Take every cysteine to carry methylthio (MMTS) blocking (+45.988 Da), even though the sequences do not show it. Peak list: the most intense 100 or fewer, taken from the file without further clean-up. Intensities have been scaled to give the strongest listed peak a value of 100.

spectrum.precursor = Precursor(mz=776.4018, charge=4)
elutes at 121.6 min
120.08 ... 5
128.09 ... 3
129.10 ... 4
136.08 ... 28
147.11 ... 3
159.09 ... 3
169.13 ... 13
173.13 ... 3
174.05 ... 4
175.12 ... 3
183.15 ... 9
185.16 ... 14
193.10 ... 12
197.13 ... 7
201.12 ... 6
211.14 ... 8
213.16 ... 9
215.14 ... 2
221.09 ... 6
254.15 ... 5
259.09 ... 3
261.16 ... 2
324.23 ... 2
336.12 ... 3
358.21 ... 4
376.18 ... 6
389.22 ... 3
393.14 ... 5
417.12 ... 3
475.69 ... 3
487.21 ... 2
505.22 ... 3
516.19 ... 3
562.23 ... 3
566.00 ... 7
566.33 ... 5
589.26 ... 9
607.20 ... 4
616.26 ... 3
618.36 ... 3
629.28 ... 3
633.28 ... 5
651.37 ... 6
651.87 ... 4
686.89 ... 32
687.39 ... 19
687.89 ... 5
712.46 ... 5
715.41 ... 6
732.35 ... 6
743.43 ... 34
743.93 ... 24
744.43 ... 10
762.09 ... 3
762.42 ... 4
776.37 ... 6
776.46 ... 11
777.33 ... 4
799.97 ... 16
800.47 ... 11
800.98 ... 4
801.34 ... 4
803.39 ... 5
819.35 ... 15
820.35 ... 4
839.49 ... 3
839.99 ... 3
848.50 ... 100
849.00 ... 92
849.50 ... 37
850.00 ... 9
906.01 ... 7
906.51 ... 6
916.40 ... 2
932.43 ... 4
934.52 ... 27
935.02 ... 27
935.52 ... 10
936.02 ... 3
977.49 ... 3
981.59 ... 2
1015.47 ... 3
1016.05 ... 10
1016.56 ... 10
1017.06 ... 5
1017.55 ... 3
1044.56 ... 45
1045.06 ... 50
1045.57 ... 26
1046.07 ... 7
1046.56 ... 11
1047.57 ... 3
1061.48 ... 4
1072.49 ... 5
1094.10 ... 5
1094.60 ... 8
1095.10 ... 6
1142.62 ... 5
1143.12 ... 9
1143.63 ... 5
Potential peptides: {"VLW[Trp->Kynurenin]DDGEPVGYGDPLIAVRPSFPGIVSSR": "85%"}
Mods: oxidation to kynurenine on W3; Formula: C141H216N36O43; Calculated monoisotopic mass: 3101.5822 Da; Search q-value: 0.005; Organism: Marchantia polymorpha; Stretches of unproven order: V1-L2, W3-D5, G6-E7, V18-F22, G24-S28
Fragment ions: 848.50 = y16^2+; 849.00 = y16^2+ iso1; 1045.06 = y20^2+ iso1; 1044.56 = y20^2+; 849.50 = y16^2+ iso2; 743.43 = y14^2+; 686.89 = y13^2+; 136.08 = imm Y; 934.52 = y18^2+; 935.02 = y18^2+ iso1; 1045.57 = y20^2+ iso2; 743.93 = y14^2+ iso1; 687.39 = y13^2+ iso1; 799.97 = y15^2+; 819.35 = b7; 185.16 = a2; 169.13 = int PV-CO; 193.10 = int GY-CO; 800.47 = y15^2+ iso1; 935.52 = y18^2+ iso2; 1016.56 = y19^2+ iso1; 744.43 = y14^2+ iso2; 1016.05 = y19^2+; 589.26 = int PVGYGD; 850.00 = y16^2+ iso3; 183.15 = int PL-CO; 213.16 = b2; 1143.12 = y22^2+ iso1; 1094.60 = y21^2+ iso1; 211.14 = int PL; 197.13 = int PV; 906.01 = y17^2+; 566.00 = y16^3+; 1046.07 = y20^2+ iso3; 221.09 = int GY; 651.37 = y12^2+; 906.51 = y17^2+ iso1; 715.41 = y7; 1095.10 = y21^2+ iso2; 566.33 = y16^3+ iso1; 1143.63 = y22^2+ iso2; 1017.06 = y19^2+ iso2; 687.89 = y13^2+ iso2; 633.28 = b5; 1094.10 = y21^2+; 1142.62 = y22^2+; 254.15 = int PVG; 393.14 = int GYGD; 120.08 = imm F; 1072.49 = b10; 358.21 = y7^2+; 800.98 = y15^2+ iso2; 762.42 = y22^3+ iso1; 801.34 = b7-H2O; 651.87 = y12^2+ iso1; 820.35 = b7 iso1; 762.09 = y22^3+; 175.12 = y1; 159.09 = imm W; 336.12 = int YGD; 839.99 = y16-NH3^2+; 936.02 = y18^2+ iso3; 1015.47 = b9; 618.36 = y6; 839.49 = y16-H2O^2+; 417.12 = int DDGE; 916.40 = b8; 324.23 = int PLI

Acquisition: Source species: Marchantia polymorpha. The protease here was trypsin. Run on Orbitrap Exploris 480, fragmented with HCD.